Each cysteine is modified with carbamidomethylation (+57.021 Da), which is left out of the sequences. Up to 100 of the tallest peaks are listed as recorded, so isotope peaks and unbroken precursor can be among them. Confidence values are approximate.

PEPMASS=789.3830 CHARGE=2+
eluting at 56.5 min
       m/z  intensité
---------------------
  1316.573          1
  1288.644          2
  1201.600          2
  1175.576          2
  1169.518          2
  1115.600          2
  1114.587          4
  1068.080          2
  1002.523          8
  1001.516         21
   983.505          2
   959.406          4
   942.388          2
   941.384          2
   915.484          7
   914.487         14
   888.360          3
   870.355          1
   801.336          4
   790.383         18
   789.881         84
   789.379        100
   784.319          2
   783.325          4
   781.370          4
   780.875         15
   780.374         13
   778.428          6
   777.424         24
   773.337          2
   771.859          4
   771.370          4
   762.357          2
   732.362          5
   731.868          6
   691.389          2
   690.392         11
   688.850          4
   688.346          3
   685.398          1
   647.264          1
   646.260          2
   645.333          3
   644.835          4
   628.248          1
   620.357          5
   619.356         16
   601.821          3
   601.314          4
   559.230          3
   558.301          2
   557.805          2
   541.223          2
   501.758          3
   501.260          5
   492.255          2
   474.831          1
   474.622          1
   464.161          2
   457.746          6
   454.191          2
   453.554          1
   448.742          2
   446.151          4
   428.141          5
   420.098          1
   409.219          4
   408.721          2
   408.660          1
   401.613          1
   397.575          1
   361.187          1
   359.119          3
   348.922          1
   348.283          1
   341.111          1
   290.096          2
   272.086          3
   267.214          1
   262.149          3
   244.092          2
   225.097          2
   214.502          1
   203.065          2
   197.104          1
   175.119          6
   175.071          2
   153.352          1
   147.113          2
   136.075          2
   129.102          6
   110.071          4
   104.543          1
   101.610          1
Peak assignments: y1 +R (175.119), y2 +S (262.149), y3 +F (409.219), y5 +PI (619.356), y6 +A (690.392), y7 +S (777.424), y8 +H (914.487), y8(2+) (457.746), y9 +S (1001.516), y9(2+) (501.260), y10 +L (1114.587), y10(2+) (557.805), y11(2+) +S (601.314), y12 +S (1288.644), y12(2+) (644.835), y13(2+) +S (688.346), y14(2+) +S (731.868), b2 +DS (203.065), b3 +S (290.096), b5 +SS (464.161), b8 +LSH (801.336), b9 +S (888.360), b10 +A (959.406), y8-H2O(2+) (448.742), y9-H2O (983.505), y9-H2O(2+) (492.255), b3-H2O (272.086), b4-H2O (359.119), b5-H2O (446.151), b6-H2O (559.230), b7-H2O (646.260), b8-H2O (783.325), b9-H2O (870.355), b10-H2O (941.384), a2 (175.071), a8 (773.337), prec-H2O(2+) (780.374), prec-NH3(2+) (780.875), prec(2+) (789.379), SH-CO internal (197.104), SH internal (225.097), immonium H (110.071), y9(2+) iso1 (501.758), y10(2+) iso1 (558.301), y11(2+) iso1 (601.821), y5 iso1 (620.357), y12(2+) iso1 (645.333), b7-H2O iso1 (647.264), y13(2+) iso1 (688.850), y6 iso1 (691.389), y7 iso1 (778.428), prec-NH3(2+) iso1 (781.370), prec(2+) iso1 (789.881), prec(2+) iso2 (790.383), y8 iso1 (915.484), b10-H2O iso1 (942.388), y9 iso1 (1002.523), y10 iso1 (1115.600)
Top candidate: DSSSSLSHSAPIFSR
Reliability: 99%
PTMs: none
Formula: C66H104N20O25
Monoisotopic mass: 1576.7481 Da
Explained intensity: 87%

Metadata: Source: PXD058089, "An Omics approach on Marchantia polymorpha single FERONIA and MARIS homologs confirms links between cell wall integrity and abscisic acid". This one is from Marchantia polymorpha. Thalli with rhizoids ground, urea/DTT extraction, chloroform-methanol precipitation, trypsin digest; pooled library SCX StageTip fractionation; EASY-nLC 1200 C18 nanoLC, Q Exactive Plus, data-dependent Top15 HCD. Sample details: run type: fraction series; material: thallus with rhizoids; pooled conditions: Tak-1, Tak-2, Mpfer-1, Mpmri-1; extract: strong cation exchange fractionation; fraction: SCX fraction 8. Enzyme: trypsin. For these measurements the instrument was Q Exactive Plus and fragmentation was done by HCD.